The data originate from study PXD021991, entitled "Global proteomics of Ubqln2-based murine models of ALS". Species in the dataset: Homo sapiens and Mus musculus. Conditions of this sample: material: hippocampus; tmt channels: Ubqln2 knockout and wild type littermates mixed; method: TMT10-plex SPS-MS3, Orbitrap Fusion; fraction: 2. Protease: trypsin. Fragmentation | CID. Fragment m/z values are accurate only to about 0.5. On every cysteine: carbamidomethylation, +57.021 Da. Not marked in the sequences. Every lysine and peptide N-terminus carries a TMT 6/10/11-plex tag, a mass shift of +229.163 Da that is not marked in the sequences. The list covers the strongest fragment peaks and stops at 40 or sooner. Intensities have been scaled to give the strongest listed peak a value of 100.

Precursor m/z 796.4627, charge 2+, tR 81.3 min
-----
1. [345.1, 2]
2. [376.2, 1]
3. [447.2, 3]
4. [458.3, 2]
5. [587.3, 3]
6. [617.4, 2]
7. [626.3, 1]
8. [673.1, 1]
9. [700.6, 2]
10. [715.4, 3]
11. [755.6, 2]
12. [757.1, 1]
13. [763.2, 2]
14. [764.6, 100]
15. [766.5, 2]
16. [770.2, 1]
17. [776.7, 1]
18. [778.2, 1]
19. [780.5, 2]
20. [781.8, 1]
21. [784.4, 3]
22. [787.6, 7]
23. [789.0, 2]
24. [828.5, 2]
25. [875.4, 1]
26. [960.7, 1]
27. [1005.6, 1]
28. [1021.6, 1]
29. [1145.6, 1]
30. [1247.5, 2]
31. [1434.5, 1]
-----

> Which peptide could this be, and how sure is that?
DLEQLM[Oxidation]GIAK
Confidence: 99%

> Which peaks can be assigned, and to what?
m/z 764.6: y5
m/z 787.6: prec-H2O²⁺
m/z 715.4: b4
m/z 447.2: y2
m/z 587.3: b3
m/z 1247.5: y9
m/z 828.5: b5
m/z 617.4: y4
m/z 376.2: y1
m/z 1145.6: b8

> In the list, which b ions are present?
b3, b4, b5 and b8.

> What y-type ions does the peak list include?
y1, y2, y4, y5 and y9.

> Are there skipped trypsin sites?
Zero missed sites.

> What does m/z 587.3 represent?
The peak at m/z 587.3 comes from b3, that is, the first 3 residues (DLE), charge 1+.